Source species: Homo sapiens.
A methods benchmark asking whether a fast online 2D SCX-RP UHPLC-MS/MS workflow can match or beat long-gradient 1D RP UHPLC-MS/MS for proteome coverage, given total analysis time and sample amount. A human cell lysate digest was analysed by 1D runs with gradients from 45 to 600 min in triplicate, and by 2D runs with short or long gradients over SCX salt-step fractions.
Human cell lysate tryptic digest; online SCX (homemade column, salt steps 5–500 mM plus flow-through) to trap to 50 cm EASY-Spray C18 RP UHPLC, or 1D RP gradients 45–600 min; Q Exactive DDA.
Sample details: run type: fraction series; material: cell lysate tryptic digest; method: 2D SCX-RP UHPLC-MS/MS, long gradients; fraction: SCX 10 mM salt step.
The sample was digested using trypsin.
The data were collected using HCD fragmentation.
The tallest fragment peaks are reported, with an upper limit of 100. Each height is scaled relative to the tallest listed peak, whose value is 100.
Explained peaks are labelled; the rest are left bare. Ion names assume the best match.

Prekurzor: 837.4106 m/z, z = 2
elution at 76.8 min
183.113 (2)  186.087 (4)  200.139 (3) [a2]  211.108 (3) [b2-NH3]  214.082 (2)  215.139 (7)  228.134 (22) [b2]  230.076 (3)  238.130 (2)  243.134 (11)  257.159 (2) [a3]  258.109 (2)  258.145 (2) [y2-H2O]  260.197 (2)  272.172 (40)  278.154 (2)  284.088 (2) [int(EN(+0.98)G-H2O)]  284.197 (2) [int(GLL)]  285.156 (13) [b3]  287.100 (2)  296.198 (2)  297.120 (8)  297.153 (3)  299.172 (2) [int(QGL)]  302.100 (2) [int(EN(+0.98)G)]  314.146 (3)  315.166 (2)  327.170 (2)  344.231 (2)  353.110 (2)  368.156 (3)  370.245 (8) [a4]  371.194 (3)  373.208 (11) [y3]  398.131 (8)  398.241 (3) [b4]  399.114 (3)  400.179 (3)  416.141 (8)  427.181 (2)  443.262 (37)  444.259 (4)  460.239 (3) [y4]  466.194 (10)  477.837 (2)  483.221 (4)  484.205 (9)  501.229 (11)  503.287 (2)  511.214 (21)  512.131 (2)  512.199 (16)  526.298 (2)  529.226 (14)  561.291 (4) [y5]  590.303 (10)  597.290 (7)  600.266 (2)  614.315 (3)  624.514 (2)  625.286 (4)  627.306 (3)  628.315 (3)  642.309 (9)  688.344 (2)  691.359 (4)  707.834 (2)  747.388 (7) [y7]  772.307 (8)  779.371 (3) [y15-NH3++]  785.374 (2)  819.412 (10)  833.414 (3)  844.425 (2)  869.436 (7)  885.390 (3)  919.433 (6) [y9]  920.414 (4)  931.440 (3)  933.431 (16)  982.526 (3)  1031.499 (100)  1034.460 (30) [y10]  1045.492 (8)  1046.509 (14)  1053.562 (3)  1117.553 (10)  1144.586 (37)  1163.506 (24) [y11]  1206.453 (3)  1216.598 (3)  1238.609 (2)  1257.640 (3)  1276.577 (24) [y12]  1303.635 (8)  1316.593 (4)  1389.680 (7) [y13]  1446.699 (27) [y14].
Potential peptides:
1. VQGLLEN(+0.98)GDSVTSPEK [almost certain, 99%]
Modifications: deamidation on N7 | Calculated monoisotopic mass: 1672.8156 Da | Measured neutral mass: 1672.807 Da | Stretches of unproven order: V1-Q2, G8-D9, S10-V11, P14-K16